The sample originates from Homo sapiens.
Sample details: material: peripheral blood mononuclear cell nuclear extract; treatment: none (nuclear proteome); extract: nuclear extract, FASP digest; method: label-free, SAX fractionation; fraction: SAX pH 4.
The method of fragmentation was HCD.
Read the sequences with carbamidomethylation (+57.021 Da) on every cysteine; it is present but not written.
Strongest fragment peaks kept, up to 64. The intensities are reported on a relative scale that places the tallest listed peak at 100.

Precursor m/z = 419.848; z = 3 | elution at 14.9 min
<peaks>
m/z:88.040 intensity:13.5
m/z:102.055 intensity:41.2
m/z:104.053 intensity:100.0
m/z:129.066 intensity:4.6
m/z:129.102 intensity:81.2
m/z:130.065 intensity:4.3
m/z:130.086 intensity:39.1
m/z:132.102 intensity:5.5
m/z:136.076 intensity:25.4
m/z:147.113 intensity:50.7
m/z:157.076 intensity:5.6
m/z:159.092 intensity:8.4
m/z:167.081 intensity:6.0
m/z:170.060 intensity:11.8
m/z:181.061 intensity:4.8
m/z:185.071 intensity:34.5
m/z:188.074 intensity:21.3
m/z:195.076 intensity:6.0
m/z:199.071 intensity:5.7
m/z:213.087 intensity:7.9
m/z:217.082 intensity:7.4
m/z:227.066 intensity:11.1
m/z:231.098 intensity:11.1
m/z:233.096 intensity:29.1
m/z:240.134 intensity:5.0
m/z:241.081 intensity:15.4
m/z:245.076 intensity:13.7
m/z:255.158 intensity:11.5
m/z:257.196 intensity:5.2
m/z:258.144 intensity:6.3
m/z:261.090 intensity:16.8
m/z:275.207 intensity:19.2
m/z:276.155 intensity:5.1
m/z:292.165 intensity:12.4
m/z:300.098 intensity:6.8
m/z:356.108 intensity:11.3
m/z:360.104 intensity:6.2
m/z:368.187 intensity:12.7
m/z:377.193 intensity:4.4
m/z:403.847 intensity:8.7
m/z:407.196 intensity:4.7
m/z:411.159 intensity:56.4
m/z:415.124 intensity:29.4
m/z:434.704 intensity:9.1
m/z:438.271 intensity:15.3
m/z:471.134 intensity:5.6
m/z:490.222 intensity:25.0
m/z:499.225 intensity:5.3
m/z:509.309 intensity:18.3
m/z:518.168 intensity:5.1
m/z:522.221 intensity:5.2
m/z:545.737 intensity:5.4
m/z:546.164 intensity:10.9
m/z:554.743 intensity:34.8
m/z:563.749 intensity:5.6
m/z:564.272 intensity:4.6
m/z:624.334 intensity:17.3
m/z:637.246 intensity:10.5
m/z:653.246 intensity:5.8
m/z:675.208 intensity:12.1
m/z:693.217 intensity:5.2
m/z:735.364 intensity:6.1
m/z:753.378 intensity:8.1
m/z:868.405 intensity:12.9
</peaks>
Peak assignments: 147.113 -> y(1) | 275.207 -> y(2) | 438.271 -> y(3) | 509.309 -> y(4) | 255.158 -> y(4)++ | 624.334 -> y(5) | 753.378 -> y(6) | 377.193 -> y(6)++ | 868.405 -> y(7) | 434.704 -> y(7)++ | 499.225 -> y(8)++ | 563.749 -> y(9)++ | 261.090 -> b(2) | 129.102 -> y(1)-H2O | 130.086 -> y(1)-NH3 | 257.196 -> y(2)-H2O | 735.364 -> y(6)-H2O | 368.187 -> y(6)-H2O++ | 490.222 -> y(8)-H2O++ | 554.743 -> y(9)-H2O++ | 233.096 -> a(2) | 217.082 -> int(ED-CO) | 227.066 -> int(ED-H2O) | 245.076 -> int(ED) | 292.165 -> int(YK) | 360.104 -> int(DED) | 88.040 -> imm. D | 102.055 -> imm. E | 104.053 -> imm. M | 136.076 -> imm. Y
Top hit: MEEDEDAYKK
Probability correct: 99%
Chemical formula: C52H80N12O22S
Theoretical neutral mass: 1256.5231 Da
Share of listed intensity explained: 65%
Backbone bonds with an ion: 9 of 9
Source protein: Large ribosomal subunit protein uL18 (RPL5, P46777)
Location: 212-221
Neutral mass: 1256.522 Da
Stretches of unproven order: none